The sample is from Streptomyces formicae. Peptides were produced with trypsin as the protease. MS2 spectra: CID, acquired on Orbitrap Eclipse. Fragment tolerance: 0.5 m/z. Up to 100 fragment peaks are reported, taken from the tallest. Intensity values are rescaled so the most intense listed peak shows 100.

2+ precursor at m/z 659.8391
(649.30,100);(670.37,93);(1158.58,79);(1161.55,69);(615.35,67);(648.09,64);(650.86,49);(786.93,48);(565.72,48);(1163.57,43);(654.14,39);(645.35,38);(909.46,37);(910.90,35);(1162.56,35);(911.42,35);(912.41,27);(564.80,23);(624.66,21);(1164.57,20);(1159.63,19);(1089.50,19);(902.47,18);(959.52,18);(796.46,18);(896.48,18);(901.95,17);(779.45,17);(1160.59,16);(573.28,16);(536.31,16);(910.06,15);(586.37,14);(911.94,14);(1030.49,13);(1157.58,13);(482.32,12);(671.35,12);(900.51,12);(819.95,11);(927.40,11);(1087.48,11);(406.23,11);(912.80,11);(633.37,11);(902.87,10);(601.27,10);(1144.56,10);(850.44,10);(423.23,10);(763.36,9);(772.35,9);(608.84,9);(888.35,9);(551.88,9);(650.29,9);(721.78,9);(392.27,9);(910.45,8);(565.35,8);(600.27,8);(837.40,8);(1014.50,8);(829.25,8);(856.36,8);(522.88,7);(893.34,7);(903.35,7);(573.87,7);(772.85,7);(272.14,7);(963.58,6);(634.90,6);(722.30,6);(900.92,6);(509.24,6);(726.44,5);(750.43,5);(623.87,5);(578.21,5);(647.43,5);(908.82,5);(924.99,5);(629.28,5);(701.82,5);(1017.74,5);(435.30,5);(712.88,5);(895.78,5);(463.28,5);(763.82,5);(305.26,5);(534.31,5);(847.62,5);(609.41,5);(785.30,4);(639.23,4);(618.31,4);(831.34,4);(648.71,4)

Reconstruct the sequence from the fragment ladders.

The precursor is at m/z 659.8391, its charge is 2+, and its neutral mass is 1317.664 Da.

y ladder as read from the C-terminus, with water plus a proton (19.018) as the base:
y ion 670.37: +651.35 = an unassigned stretch
y ion 785.30: +114.93 = D
y ion 856.36: +71.06 = A
y ion 927.40: +71.04 = A
Remainder from the last y ion to MH+: 391.27 = S with the terminal +304.21

b ladder from the N-terminus, baseline proton = 1.007:
b1 392.27: +391.26 = S with the terminal +304.21
b2 463.28: +71.01 = A
b3 534.31: +71.03 = A
b4 649.30: +114.99 = D
b5 796.46: +147.16 = F
b6 959.52: +163.06 = Y
b7 1030.49: +70.97 = A
b8 1087.48: +56.99 = G
b9 1144.56: +57.08 = G
Subtracting water and the last b ion from MH+: 156.10 = R

matched_peptide = (+304.21)-SAADFYAGGR; calculated_mass = 1317.664 Da.

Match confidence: confident
Labelled peaks:
y3-17: 272.14
b1: 392.27
a2: 435.30
b2: 463.28
b3: 534.31
b4: 649.30
b4+i: 650.29
precursor-18(2+): 650.86
y6: 670.37
y6+i: 671.35
y7: 785.30
b5: 796.46
y8: 856.36
y9: 927.40
b6: 959.52
b7: 1030.49
b8: 1087.48
b9: 1144.56